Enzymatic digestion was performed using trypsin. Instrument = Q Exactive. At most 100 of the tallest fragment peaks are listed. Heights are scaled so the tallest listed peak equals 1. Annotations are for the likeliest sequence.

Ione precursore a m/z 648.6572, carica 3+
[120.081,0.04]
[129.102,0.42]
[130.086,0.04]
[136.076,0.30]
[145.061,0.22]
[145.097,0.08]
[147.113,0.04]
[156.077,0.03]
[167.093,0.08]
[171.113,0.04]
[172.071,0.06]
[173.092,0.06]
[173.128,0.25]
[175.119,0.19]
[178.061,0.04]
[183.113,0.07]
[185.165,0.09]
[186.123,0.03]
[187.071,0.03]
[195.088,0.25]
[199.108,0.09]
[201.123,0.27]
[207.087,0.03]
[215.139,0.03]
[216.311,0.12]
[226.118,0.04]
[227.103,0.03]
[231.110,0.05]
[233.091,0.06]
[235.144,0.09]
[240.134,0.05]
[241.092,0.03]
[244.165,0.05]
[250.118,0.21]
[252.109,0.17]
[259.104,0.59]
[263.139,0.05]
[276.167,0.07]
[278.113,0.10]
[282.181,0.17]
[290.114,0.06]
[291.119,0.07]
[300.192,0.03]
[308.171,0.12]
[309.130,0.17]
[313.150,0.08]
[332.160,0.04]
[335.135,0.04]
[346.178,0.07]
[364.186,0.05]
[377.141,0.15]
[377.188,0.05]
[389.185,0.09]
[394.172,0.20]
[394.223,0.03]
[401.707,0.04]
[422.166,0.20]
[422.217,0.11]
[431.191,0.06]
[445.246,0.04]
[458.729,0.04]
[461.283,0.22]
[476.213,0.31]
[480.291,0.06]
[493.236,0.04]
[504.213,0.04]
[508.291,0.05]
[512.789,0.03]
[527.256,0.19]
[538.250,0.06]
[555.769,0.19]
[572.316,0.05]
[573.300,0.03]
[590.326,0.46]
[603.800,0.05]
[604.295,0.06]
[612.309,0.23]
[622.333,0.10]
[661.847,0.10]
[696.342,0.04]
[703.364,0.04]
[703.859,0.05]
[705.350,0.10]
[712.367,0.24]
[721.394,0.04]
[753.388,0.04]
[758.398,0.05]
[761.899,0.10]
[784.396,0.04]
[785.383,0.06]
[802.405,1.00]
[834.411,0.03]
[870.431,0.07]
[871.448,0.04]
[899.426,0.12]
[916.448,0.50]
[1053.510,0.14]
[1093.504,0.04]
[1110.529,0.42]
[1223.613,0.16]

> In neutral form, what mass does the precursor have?
1942.950 Da. Working: subtract the proton mass 1.00728 from the m/z, then multiply by 3.

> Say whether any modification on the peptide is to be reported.
None.

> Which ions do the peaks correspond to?
175.119,y1
276.167,y2
461.283,y4
590.326,y5
705.350,y6
802.405,y7
401.707,y7 2+
916.448,y8
458.729,y8 2+
1053.510,y9
527.256,y9 2+
1110.529,y10
555.769,y10 2+
1223.613,y11
612.309,y11 2+
661.847,y12 2+
712.367,y13 2+
761.899,y14 2+
145.061,b2
259.104,b3
422.166,b4
572.316,y5-H2O
573.300,y5-NH3
784.396,y7-H2O
785.383,y7-NH3
899.426,y8-NH3
1093.504,y10-NH3
603.800,y11-NH3 2+
703.364,y13-H2O 2+
703.859,y13-NH3 2+
753.388,y14-NH3 2+
241.092,b3-H2O
504.213,b5-NH3
231.110,a3
394.172,a4
167.093,internal GH-CO
171.113,internal IG
172.071,internal GN
173.128,internal VT-CO
183.113,internal VT-H2O
186.123,internal GK
187.071,internal EG
195.088,internal GH
201.123,internal VT
235.144,internal YV-CO
250.118,internal NY-CO
252.109,internal HN
263.139,internal YV
278.113,internal NY
282.181,internal VTV-H2O
300.192,internal VTV
308.171,internal IGH
309.130,internal GHN
335.135,internal GNY
346.178,internal YVT-H2O
364.186,internal YVT
422.217,internal IGHN
136.076,immonium Y

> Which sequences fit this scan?
SGNYVTVIGHNPDEGKTR [confident]

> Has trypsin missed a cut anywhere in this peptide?
1 (after K16).

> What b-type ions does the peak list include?
b2, b3 and b4.